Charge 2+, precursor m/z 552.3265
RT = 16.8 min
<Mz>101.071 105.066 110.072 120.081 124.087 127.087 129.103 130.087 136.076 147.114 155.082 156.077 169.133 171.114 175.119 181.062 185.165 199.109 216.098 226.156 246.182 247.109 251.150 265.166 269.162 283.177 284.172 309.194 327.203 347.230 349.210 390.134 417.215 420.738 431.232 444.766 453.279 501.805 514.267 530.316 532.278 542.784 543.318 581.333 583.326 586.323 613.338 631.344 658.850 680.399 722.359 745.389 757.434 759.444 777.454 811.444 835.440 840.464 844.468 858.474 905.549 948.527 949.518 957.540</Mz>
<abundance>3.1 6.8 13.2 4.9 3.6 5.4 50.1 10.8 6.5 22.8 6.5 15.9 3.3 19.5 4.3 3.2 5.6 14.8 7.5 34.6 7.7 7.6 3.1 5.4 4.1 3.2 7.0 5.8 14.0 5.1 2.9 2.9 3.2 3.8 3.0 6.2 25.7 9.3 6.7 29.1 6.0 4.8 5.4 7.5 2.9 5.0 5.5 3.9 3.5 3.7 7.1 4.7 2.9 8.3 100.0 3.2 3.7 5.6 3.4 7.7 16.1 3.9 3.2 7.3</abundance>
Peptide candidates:
1. TPKPVSFTVK, probability 99%
Modified residues: none
Calculated mass: 1102.6386 Da
Mass error: -0.2 ppm
Explained intensity: 66%
Bonds covered: 8 of 9
Precursor neutral mass: 1102.638 Da
Termini: one end was not made by the enzyme
Residues the ladder does not order: S6-F7
Marked peaks: 777.454 is y7, 129.103 is y1-H2O, 226.156 is internal-PK, 453.279 is y8++, 147.114 is y1, 171.114 is a2, 905.549 is y8, 199.109 is b2, 327.203 is b3, 130.087 is y1-NH3, 501.805 is y9++, 759.444 is y7-H2O, 858.474 is b8, 246.182 is y2, 581.333 is y5, 957.540 is b9, 444.766 is y8-NH3++, 532.278 is internal-PVSFT, 309.194 is b3-H2O, 840.464 is b8-H2O, 543.318 is parent-H2O++, 347.230 is y3, 120.081 is F immonium, 631.344 is internal-PVSFTV, 420.738 is b8-H2O++, 680.399 is y6, 431.232 is internal-PVSF, 757.434 is b7

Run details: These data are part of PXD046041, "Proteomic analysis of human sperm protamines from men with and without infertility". The sample is from Homo sapiens. Conditions of this sample: material: sperm; extract: acid-extracted protamines, gel bands of protamine 1 and 2. The peptides come from proteins digested with trypsin. Source instrument: Orbitrap Fusion Lumos.